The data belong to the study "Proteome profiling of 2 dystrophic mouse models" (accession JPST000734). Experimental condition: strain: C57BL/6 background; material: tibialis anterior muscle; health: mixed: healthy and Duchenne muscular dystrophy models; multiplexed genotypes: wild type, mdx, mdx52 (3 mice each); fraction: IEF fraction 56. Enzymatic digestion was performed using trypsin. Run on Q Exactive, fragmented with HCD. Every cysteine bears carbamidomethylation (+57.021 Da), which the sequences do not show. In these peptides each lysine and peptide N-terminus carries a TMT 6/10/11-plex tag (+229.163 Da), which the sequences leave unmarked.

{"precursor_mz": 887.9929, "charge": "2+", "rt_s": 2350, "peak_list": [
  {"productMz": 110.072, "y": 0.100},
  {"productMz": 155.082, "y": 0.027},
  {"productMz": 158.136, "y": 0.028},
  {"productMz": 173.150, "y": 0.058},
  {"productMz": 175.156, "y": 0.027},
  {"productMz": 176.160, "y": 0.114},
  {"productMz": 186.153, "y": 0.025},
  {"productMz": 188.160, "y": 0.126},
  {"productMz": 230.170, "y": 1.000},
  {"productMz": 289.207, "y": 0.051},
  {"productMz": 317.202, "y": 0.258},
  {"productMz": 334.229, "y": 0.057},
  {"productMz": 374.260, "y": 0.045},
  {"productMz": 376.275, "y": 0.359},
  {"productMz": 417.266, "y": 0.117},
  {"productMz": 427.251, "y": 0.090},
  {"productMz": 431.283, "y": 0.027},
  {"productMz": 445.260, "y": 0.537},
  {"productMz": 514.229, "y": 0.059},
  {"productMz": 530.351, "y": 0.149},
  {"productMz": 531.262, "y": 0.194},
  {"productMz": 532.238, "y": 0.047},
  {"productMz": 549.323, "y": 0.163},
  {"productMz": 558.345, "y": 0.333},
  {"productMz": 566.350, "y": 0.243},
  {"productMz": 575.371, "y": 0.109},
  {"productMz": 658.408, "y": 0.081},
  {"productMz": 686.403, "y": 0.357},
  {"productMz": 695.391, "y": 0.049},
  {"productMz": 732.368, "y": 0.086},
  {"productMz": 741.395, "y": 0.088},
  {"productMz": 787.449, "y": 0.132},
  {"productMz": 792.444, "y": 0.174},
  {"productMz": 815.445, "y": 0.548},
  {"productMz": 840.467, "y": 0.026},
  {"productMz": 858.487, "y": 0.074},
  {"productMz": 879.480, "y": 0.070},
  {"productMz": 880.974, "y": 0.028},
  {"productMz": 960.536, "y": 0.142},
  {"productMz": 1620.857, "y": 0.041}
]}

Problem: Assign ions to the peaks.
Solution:
m/z 376.275: y(1)
m/z 566.350: y(2)
m/z 695.391: y(3)
m/z 792.444: y(4)
m/z 960.536: y(6)
m/z 317.202: b(1)
m/z 445.260: b(2)
m/z 558.345: b(3)
m/z 686.403: b(4)
m/z 815.445: b(5)
m/z 549.323: y(2)-NH3
m/z 427.251: b(2)-H2O
m/z 289.207: a(1)
m/z 417.266: a(2)
m/z 530.351: a(3)
m/z 658.408: a(4)
m/z 787.449: a(5)
m/z 879.480: p-NH3 2+
m/z 514.229: internal PPEW(+3.99)
m/z 230.170: intact tag

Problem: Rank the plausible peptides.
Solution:
  SQLQEAPPEW(+3.99)K (90%)